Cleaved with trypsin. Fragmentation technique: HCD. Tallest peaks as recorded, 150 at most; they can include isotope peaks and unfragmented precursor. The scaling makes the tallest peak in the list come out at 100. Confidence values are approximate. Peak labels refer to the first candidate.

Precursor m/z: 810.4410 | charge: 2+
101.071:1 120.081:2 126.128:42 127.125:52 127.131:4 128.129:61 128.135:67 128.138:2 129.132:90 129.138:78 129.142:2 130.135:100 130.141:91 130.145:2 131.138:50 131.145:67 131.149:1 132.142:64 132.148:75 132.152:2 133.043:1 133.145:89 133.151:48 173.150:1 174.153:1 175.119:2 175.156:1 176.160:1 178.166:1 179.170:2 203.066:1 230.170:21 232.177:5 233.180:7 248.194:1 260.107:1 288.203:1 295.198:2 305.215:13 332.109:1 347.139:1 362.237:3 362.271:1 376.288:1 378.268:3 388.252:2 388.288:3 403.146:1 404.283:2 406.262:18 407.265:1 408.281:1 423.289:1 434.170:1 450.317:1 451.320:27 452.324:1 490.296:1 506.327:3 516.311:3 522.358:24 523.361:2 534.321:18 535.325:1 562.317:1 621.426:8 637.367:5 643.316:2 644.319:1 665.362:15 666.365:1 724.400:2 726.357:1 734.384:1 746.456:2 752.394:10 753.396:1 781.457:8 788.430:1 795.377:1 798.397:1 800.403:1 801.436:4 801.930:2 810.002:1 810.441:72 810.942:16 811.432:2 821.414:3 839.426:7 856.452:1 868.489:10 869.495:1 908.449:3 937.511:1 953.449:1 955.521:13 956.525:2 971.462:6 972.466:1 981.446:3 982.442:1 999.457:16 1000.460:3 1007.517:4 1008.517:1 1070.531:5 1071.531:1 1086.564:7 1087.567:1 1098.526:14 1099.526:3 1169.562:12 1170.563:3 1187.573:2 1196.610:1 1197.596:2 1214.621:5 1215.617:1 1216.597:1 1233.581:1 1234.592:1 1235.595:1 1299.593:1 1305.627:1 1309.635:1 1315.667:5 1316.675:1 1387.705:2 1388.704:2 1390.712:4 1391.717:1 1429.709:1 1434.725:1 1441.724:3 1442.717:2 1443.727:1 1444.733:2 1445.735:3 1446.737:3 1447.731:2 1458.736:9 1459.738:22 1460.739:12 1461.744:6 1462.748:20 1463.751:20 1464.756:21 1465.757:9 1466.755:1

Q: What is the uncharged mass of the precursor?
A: 1618.867 Da, the result of (m/z minus 1.00728) times 2.

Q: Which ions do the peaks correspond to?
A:
  451.32 y1+
  522.36 y2+
  621.43 y3+
  781.46 y4+
  868.49 y5+
  955.52 y6+
  1086.56 y7+
  1214.62 y8+
  406.26 b1+
  534.32 b2+
  665.36 b3+
  752.39 b4+
  839.43 b5+
  999.46 b6+
  1098.53 b7+
  1169.56 b8+
  937.51 y6-H2O+
  1196.61 y8-H2O+
  1197.60 y8-NH3+
  516.31 b2-H2O+
  734.38 b4-H2O+
  821.41 b5-H2O+
  981.45 b6-H2O+
  378.27 a1+
  506.33 a2+
  637.37 a3+
  724.40 a4+
  811.43 a5+
  971.46 a6+
  1070.53 a7+
  801.44 p-H2O++
  810.44 p++
  260.11 internal-QM
  347.14 internal-QMS
  434.17 internal-QMSS
  101.07 imm. Q
  133.04 imm. C(cam)
  305.22 intact tag
  126.13 tag reporter
  127.13 tag reporter
  127.13 tag reporter
  128.13 tag reporter
  128.14 tag reporter
  128.14 tag reporter
  129.13 tag reporter
  129.14 tag reporter
  129.14 tag reporter
  130.14 tag reporter
  130.14 tag reporter
  130.15 tag reporter
  131.14 tag reporter
  131.15 tag reporter
  131.15 tag reporter
  132.14 tag reporter
  132.15 tag reporter
  132.15 tag reporter
  133.15 tag reporter
  133.15 tag reporter
  407.27 b1+ iso1
  452.32 y1+ iso1
  523.36 y2+ iso1
  535.33 b2+ iso1
  666.37 b3+ iso1
  753.40 b4+ iso1
  810.94 p++ iso1
  869.50 y5+ iso1
  956.53 y6+ iso1
  972.47 a6+ iso1
  982.44 b6-H2O+ iso1
  1000.46 b6+ iso1
  1071.53 a7+ iso1
  1087.57 y7+ iso1
  1099.53 b7+ iso1
  1170.56 b8+ iso1
  1215.62 y8+ iso1

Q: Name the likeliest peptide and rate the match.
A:
#1 [TMTpro]-TQMSSC[Carbamidomethyl]VAK[TMTpro], probability 0.99

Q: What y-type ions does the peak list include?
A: y1, y2, y3, y4, y5, y6, y7 and y8.

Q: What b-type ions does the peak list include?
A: b1, b2, b3, b4, b5, b6, b7 and b8.